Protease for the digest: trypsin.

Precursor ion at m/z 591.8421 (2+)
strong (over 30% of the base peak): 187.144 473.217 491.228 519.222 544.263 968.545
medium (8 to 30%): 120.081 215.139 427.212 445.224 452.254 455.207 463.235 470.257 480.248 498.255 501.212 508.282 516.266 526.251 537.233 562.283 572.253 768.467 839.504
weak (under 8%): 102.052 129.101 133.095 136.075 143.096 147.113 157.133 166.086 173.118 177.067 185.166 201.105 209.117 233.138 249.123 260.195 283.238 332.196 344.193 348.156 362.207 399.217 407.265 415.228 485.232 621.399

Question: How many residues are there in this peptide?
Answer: Residue count: 10.

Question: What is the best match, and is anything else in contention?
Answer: TIEAFLTFIK
Posterior probability: 99%

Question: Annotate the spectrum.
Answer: 147.113 (y1) | 260.195 (y2) | 407.265 (y3) | 621.399 (y5) | 768.467 (y6) | 839.504 (y7) | 968.545 (y8) | 215.139 (b2) | 562.283 (b5) | 129.101 (y1-18) | 187.144 (a2) | 332.196 (internal AFL) | 348.156 (internal EAF) | 362.207 (internal FLT) | 120.081 (imm. F)